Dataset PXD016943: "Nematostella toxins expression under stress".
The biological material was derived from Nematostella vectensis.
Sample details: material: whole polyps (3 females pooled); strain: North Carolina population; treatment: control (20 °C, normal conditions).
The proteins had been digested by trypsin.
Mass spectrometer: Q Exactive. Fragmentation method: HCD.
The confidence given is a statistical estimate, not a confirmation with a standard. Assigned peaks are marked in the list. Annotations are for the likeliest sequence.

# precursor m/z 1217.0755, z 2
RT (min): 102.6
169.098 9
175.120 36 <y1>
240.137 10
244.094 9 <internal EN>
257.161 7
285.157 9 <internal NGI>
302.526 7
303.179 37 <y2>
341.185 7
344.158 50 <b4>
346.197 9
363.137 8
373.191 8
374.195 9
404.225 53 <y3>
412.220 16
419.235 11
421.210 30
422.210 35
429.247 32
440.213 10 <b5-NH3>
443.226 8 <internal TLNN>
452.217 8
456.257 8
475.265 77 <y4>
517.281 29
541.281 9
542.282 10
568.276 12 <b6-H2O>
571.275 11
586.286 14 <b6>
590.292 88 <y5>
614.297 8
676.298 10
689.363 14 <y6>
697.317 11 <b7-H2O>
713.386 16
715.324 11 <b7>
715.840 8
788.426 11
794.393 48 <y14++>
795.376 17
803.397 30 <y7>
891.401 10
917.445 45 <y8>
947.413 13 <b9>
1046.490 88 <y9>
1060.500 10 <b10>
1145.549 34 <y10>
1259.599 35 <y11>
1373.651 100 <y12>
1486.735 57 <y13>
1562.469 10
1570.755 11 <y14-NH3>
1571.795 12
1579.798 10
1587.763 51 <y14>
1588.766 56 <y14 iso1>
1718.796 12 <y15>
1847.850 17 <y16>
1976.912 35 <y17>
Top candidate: ATNGIEEMTLNNVENNVDATQR - 0.99
Molecular formula: C97H161N31O40S
Error: +5.2 ppm
Matched intensity: 74%
Bonds covered: 18 of 21
Organism: Nematostella vectensis
Neutral mass: 2432.136 Da
Termini: one end was not made by the enzyme